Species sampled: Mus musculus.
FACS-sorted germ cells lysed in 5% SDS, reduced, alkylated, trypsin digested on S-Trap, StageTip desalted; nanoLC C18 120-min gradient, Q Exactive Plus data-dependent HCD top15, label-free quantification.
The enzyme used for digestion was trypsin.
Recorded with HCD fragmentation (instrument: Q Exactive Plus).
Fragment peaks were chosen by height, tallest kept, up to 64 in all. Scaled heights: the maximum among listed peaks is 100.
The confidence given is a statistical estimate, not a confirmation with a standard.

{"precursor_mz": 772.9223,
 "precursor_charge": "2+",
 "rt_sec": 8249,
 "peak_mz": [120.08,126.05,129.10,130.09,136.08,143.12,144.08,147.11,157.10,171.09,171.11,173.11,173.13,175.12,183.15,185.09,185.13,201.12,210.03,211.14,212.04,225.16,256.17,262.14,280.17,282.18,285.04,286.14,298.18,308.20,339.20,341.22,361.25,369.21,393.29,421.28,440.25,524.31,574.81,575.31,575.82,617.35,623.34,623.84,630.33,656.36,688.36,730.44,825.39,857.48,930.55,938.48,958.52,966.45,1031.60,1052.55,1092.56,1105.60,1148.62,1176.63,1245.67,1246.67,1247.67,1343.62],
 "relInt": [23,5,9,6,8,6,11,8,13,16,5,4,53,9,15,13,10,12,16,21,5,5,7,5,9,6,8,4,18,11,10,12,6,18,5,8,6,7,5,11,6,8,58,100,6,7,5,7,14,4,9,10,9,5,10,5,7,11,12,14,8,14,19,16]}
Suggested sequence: SPLAAFTSFVYTIK - 99%
Chemical formula: C75H113N15O20
Precursor error: +0.9 ppm
Matched intensity: 29%
Bonds covered: 9 of 13
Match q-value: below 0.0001
Stretches of unproven order: S1-P2, S8-V10, T12-I13
Assigned peaks: 147.11 -> y1, 361.25 -> y3, 524.31 -> y4, 857.48 -> y7, 958.52 -> y8, 1105.60 -> y9, 1176.63 -> y10, 1247.67 -> y11, 185.09 -> b2, 298.18 -> b3, 369.21 -> b4, 440.25 -> b5, 688.36 -> b7, 129.10 -> y1-H2O, 130.09 -> y1-NH3, 280.17 -> b3-H2O, 157.10 -> a2, 341.22 -> a4, 256.17 -> int(LAA), 282.18 -> int(PLA), 120.08 -> imm F, 136.08 -> imm Y